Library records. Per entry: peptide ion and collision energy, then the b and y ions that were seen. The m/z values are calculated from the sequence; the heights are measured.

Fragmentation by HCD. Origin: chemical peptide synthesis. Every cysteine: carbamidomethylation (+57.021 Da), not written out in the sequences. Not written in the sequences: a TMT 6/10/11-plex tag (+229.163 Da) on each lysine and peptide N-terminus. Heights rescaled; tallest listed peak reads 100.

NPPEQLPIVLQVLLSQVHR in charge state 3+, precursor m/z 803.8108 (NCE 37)
175.119 26 y1
312.178 7 y2
344.213 23 b1
411.246 7 y3
441.266 8 b2
539.305 8 y4
626.337 30 y5
667.361 22 b4
739.421 35 y6
795.420 78 b5
852.505 53 y7
908.504 100 b6
951.573 38 y8
1033.610 8 y18 2+
1079.632 44 y9
1118.641 22 b8
1192.716 26 y10
1217.709 13 b9
1291.784 14 y11
1404.869 5 y12
1501.921 13 y13

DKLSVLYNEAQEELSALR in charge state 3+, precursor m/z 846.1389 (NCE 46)
175.119 42 y1
288.203 6 y2
345.197 25 b1
351.731 14 b2 2+
359.240 6 y3
408.273 23 b3 2+
446.272 11 y4
451.789 100 b4 2+
501.323 43 b5 2+
557.865 32 b6 2+
559.356 16 y5
639.397 7 b7 2+
688.399 10 y6
696.419 8 b8 2+
702.455 8 b2
760.940 5 b9 2+
796.458 1 b10 2+
815.539 7 b3
817.441 3 y7
902.571 9 b4
945.500 3 y8
1001.640 5 b5
1016.537 7 y9
1114.724 3 b6
1145.580 2 y10
1259.623 2 y11
1422.686 2 y12

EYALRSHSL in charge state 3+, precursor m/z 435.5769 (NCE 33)
110.071 41 Imm-H
132.102 37 y1
219.134 48 y2
356.193 3 y3
359.213 33 b1
431.753 33 b5 2+
443.225 2 y4
475.269 33 b6 2+
522.276 36 b2
543.798 100 b7 2+
587.314 20 b8 2+
593.313 26 b3
599.326 6 y5
706.397 6 b4
712.410 4 y6
783.447 3 y7
946.510 3 y8
949.530 2 b6

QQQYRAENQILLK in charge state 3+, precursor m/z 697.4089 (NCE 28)
358.229 35 b1
376.276 77 y1
467.259 19 b5 2+
486.287 12 b2
489.360 88 y2
567.299 65 b7 2+
602.444 92 y3
614.346 15 b3
624.320 23 b8 2+
688.349 100 b9 2+
715.528 38 y4
744.891 81 b10 2+
777.409 12 b4
801.433 58 b11 2+
802.970 12 y11 2+
843.586 8 y5
857.976 54 b12 2+
866.999 54 y12 2+
957.629 19 y6

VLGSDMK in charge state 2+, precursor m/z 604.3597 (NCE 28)
329.239 92 b1
376.276 15 y1
442.323 42 b2
499.344 10 b3
507.316 100 y2
586.376 8 b4
622.343 8 y3
701.403 75 b5
709.375 9 y4
766.397 36 y5
879.481 52 y6

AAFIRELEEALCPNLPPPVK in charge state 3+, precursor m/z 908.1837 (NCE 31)
286.702 5 y3 2+
301.207 1 b1
335.228 19 y4 2+
372.244 1 b2
376.276 8 y1
383.755 57 y5 2+
440.297 1 y6 2+
475.344 1 y2
545.845 5 y8 2+
572.397 21 y3
580.337 2 b8 2+
625.860 2 y9 2+
644.859 4 b9 2+
669.450 37 y4
680.377 5 b10 2+
736.919 10 b11 2+
766.502 100 y5
816.935 39 b12 2+
865.461 1 b13 2+
879.586 4 y6
903.505 2 y14 2+
922.482 58 b14 2+
979.024 59 b15 2+
993.629 1 y7
1027.551 4 b16 2+
1090.682 12 y8
1159.667 2 b8
1250.713 2 y9
1288.710 2 b9
1359.747 3 b10
1472.831 8 b11
1632.862 7 b12
1843.957 1 b14
1957.042 6 b15

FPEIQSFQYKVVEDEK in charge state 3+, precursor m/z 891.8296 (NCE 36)
376.276 45 y1
377.239 100 b1
505.318 62 y2
603.334 28 b3
620.345 21 y3
652.895 10 y7 2+
716.418 17 b4
734.427 14 y8 2+
749.388 24 y4
798.456 10 y9 2+
844.477 14 b5
848.456 38 y5
863.982 34 b10 2+
871.990 10 y10 2+
913.516 21 b11 2+
915.506 14 y11 2+
931.509 10 b6
947.525 28 y6
963.050 10 b12 2+
979.535 14 y12 2+
1027.572 7 b13 2+
1036.077 14 y13 2+
1078.577 7 b7
1085.085 21 b14 2+
1100.599 3 y14 2+
1149.125 79 y15 2+
1206.636 10 b8
1304.783 10 y7
1369.699 3 b9
1467.846 7 y8